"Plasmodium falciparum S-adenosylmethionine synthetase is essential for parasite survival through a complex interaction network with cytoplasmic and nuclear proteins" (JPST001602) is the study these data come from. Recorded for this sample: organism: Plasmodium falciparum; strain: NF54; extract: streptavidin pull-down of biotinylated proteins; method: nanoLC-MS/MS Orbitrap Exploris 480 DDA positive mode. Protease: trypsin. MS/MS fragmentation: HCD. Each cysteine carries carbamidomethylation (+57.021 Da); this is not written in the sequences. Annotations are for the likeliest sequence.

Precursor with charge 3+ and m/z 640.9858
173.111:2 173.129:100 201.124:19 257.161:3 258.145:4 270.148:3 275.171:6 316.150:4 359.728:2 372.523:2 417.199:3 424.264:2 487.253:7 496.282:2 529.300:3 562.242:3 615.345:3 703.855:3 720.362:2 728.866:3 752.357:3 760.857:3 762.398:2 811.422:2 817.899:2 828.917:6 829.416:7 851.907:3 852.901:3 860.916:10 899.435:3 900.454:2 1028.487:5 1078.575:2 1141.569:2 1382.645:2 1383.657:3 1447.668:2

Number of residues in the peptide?
16 residues long.

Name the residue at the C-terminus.
Lysine [K].

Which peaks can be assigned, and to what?
275.171: y2 +QK | 487.253: y4 +PD | 615.345: y5 +K | 899.435: y7 +HM(+15.99) | 1028.487: y8 +E | 1141.569: y9 +I | 760.857: y12++ +DTY | 860.916: y14++ +SL | 201.124: b2 +SI | 257.161: y2-H2O | 258.145: y2-NH3 | 828.917: y14-CH4SO++ | 851.907: y14-H2O++ | 270.148: b3-H2O | 173.129: a2 | 316.150: SLD internal | 417.199: SLDT internal | 829.416: y14-CH4SO++ isotope

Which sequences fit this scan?
- SISLDTYIEHM(+15.99)KPDQK (confidence 99%)

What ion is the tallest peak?
The identity of the m/z 173.129 peak is a2: the first 2 residues (SI), charge 1+, minus CO.

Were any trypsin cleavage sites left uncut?
No site was missed.

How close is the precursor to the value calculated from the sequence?
The calculated m/z equals 640.9839; accordingly, the error equals +3.0 ppm.

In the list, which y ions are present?
y2, y4, y5, y7, y8, y9, y12 and y14.